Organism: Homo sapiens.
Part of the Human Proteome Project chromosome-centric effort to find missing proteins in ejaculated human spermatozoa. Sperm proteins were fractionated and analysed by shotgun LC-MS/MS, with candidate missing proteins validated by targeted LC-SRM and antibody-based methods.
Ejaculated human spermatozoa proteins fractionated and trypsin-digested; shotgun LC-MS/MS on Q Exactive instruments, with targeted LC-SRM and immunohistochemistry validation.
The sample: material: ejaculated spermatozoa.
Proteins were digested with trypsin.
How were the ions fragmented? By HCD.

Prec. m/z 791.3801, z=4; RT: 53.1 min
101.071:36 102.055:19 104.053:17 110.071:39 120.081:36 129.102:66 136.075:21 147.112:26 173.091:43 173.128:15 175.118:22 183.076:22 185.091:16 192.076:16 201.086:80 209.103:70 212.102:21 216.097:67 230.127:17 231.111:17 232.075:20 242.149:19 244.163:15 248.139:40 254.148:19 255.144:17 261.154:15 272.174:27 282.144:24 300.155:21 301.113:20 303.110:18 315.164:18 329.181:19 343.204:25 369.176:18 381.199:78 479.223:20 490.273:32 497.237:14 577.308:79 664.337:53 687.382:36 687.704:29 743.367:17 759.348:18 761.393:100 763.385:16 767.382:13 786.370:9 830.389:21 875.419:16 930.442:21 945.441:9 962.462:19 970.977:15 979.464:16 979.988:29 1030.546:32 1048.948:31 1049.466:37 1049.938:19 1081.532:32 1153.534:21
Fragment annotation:
- imm. Q, 101.07
- a1, 102.06
- imm. H, 110.07
- imm. F, 120.08
- a2, 173.09
- y1, 175.12
- b2-18, 183.08
- int(PS), 185.09
- b2, 201.09
- int(NP), 212.10
- int(SQ), 216.10
- int(QL), 242.15
- y2-17, 255.14
- y2, 272.17
- b3-18, 282.14
- b3, 300.16
- int(VSQ), 315.16
- int(SQL), 329.18
- y3, 343.20
- b4-18, 369.18
- y7^2, 381.20
- y4, 490.27
- b5-18, 497.24
- y5, 577.31
- y6, 664.34
- y7, 761.39
- y16^2, 875.42
- y17-18^2, 930.44
- y9-17, 945.44
- y9, 962.46
- y18-17^2, 979.46
- y21^2, 1153.53
Peptide call: EAVSQLQTDSEPKFHSESLSSNPSSFAPR
P(correct): 90%
Other contenders: none close
Modifications: none; Formula: C135H208N38O50; Precursor mass error: +0.4 ppm; Matched intensity: 57%; Protein match: Acrosin-binding protein (ACRBP, Q8NEB7); Location: 243-271; Species: Homo sapiens; Order taken from the database: E1-A2, S4-T8, D9-K13, F14-S20, S21-N22